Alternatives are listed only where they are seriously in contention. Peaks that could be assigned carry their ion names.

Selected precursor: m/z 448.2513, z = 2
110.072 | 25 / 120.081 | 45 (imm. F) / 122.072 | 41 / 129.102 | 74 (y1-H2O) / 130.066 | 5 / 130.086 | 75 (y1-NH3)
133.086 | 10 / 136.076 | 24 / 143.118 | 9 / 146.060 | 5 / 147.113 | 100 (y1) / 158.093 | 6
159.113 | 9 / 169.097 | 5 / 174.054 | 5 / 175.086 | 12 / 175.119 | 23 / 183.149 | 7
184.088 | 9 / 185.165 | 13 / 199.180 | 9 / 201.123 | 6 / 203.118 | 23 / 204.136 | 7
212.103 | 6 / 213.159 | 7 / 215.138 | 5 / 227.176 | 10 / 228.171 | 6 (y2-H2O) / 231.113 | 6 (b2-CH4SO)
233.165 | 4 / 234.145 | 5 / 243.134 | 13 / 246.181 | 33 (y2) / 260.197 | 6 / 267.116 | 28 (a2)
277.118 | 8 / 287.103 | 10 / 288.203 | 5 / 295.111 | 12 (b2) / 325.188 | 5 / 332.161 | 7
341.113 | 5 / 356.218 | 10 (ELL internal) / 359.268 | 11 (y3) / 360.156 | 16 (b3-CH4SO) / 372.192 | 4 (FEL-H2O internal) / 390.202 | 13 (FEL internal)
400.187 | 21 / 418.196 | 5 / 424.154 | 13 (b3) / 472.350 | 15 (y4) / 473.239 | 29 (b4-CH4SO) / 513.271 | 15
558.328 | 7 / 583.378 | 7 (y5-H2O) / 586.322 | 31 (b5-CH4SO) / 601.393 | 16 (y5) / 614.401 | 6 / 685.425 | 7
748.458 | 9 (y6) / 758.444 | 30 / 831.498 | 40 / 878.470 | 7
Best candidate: M[Oxidation]FELLVK (0.99)
Modifications: oxidation on M1
Molecular formula: C42H70N8O11S
Monoisotopic mass: 894.4885 Da
Error: -0.5 ppm
Explained intensity: 53%
Bond coverage: 6 of 6
Residues the ladder does not order: none

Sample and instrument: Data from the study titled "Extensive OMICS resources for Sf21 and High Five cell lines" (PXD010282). Organisms in this study: Spodoptera frugiperda and Trichoplusia ni. Experimental condition: strain: Sf21; material: cells; extract: tryptic peptides, high pH reversed-phase prefractionated; method: MaxQuant Andromeda peak list, HCD FTMS. Proteins were proteolysed with trypsin. The software merged each recognised isotope cluster into one peak at charge 1.